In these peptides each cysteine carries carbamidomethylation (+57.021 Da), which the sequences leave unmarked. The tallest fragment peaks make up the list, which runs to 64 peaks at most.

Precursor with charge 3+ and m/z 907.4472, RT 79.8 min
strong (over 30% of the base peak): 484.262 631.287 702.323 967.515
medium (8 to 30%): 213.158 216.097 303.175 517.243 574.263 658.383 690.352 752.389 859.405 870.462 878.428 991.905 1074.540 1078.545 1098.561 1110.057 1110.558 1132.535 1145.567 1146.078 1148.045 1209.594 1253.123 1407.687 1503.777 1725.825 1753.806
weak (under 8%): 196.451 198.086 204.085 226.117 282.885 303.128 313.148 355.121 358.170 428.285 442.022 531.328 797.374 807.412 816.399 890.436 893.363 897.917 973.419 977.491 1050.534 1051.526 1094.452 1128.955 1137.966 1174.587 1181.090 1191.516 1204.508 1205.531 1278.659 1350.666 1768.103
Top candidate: SQSGAAAPRPPGTTAGSQMPPDLLEQR (confidence 90%)
Source protein: LSM14A mRNA processing body assembly factor b (LSM14A, A0A671XC18)
Organism: Sparus aurata
Explained peaks: 198.086 is b2-H2O | 216.097 is b2 | 303.128 is b3 | 303.175 is y2 | 484.262 is y8^2+ | 658.383 is y5 | 870.462 is y7 | 890.436 is y17-H2O^2+ | 967.515 is y8 | 1074.540 is y20^2+ | 1098.561 is y9 | 1110.057 is y21^2+ | 1110.558 is y21^2+ 13C | 1145.567 is y22^2+ | 1146.078 is y22^2+ 13C | 1181.090 is y23^2+ | 1209.594 is b25^2+ | 1253.123 is y25^2+ | 1350.666 is b15 | 1407.687 is b16 | 1725.825 is a19 | 1753.806 is b19

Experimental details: The sample was taken from Sparus aurata. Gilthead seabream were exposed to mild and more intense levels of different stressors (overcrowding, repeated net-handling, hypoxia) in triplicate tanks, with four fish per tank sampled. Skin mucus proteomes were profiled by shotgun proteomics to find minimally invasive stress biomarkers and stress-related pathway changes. Sample conditions: material: skin mucus; treatment: hypoxia. The proteins underwent trypsin digestion. Note that the instrument was Q Exactive.